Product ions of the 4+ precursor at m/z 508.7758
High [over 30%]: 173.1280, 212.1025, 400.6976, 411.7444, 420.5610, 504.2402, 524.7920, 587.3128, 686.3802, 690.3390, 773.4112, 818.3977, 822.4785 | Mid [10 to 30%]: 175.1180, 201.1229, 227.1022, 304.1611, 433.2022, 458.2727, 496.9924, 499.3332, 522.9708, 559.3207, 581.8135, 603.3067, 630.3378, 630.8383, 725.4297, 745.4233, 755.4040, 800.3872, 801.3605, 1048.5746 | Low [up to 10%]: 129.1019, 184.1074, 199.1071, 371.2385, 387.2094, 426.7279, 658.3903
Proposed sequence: RTSLEVSPNPEPPEKPVR
Probability correct: 0.99
Lower-ranked matches: none
Chemical formula: C88H146N26O29
Monoisotopic mass: 2031.0749 Da
Error: -0.4 ppm
Backbone bonds with an ion: 11 of 17
Order not shown by the fragments: R1-L4, P10-E11, P13-E14, P16-V17
Peak annotations:
SL-28 internal: 173.13
y1: 175.12
PN-28 internal: 184.11
PE-28 internal: 199.11
SL internal: 201.12
PN internal: 212.10
PE internal: 227.10
y3: 371.24
b7^2: 387.21
y7^2: 411.74
y11^3: 420.56
b8-18^2: 426.73
b4: 458.27
y4: 499.33
y9^2: 524.79
a5: 559.32
y10^2: 581.81
b5: 587.31
y11^2: 630.34
y11^2 M+1: 630.84
a6: 658.39
b6: 686.38
y6: 725.43
b7-18: 755.40
b7: 773.41
y7: 822.48
y9: 1048.57

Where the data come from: The analysed material came from Homo sapiens. MS/MS fragmentation: HCD.